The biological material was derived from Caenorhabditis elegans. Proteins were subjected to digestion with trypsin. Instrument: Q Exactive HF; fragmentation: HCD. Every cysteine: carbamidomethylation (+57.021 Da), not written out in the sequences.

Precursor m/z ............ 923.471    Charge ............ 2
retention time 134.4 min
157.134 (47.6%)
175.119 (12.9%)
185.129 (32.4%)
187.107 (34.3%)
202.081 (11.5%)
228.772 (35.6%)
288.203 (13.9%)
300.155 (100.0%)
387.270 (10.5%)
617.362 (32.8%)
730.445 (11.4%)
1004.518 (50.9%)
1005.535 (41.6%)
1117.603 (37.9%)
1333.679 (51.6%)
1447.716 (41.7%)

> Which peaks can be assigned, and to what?
175.12: y1 +R, 288.20: y2 +I, 387.27: y3 +V, 617.36: y5 +TE, 730.45: y6 +I, 1004.52: y8 +NC, 1117.60: y9 +I, 1333.68: y11 +SE, 1447.72: y12 +N, 185.13: b2 +AI, 300.16: b3 +D, 157.13: a2, 202.08: int(NS)

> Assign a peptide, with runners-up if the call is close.
AIDVNSEINCITEVIR (99%)

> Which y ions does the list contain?
y1, y2, y3, y5, y6, y8, y9, y11 and y12.

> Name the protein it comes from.
Monoglyceride lipase faah-4 (faah-4, Q9U217), residues 120 to 135.